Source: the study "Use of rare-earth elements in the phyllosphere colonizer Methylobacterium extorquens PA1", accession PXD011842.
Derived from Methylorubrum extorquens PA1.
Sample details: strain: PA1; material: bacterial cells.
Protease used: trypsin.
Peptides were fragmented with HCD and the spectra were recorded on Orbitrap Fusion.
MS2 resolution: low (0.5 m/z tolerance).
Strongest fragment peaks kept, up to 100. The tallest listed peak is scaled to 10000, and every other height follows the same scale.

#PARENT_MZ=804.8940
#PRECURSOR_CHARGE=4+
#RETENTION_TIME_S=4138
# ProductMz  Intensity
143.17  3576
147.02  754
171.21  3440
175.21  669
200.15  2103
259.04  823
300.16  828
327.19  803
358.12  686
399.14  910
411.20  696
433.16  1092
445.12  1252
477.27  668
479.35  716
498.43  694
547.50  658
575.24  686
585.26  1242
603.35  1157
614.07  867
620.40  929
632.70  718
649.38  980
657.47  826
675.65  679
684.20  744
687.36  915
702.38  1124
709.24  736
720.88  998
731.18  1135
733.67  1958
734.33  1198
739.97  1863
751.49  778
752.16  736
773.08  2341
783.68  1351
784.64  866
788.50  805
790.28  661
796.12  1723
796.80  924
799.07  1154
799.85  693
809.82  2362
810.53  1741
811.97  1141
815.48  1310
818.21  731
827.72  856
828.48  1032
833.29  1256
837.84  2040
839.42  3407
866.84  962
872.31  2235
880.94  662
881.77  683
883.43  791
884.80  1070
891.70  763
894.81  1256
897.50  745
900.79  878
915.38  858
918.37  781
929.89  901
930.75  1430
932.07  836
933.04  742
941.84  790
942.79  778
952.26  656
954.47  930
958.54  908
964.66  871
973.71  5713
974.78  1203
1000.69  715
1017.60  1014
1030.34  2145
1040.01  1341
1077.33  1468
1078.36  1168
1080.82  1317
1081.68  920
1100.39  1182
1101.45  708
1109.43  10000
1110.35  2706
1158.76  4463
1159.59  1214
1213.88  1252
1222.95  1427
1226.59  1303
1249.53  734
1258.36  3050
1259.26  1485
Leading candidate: VASSEEVAQVGTISANGDKEIGEM[Oxidation]IAHAMQK (prob. 95%); alternatively VASSEEVAQVGTISANGDKEIGEMIAHAM[Oxidation]QK (prob. 5%)
Formula: C133H222N38O50S2
Share of listed intensity explained: 42%
Cleavages seen: 16 of 30
Neutral mass: 3215.547 Da
Annotated peaks (best match): 143.17 a(2)+; 147.02 y(1)+; 171.21 b(2)+; 327.19 b(4)-H2O+; 477.27 y(4)+; 585.26 b(6)-H2O+; 603.35 b(6)+; 687.36 y(19)+++ or y(12)++; 702.38 b(7)+; 739.97 y(21)+++; 751.49 y(13)++; 837.84 y(15)++; 839.42 y(24)+++; 883.43 b(9)-H2O+; 894.81 y(16)++; 915.38 y(26)+++; 929.89 y(17)++; 958.54 y(27)+++; 973.71 y(18)++; 1000.69 b(10)+; 1030.34 y(19)++; 1080.82 y(20)++; 1109.43 y(21)++; 1158.76 y(22)++ or b(12)+; 1222.95 y(23)++; 1226.59 y(11)-H2O+; 1258.36 y(24)++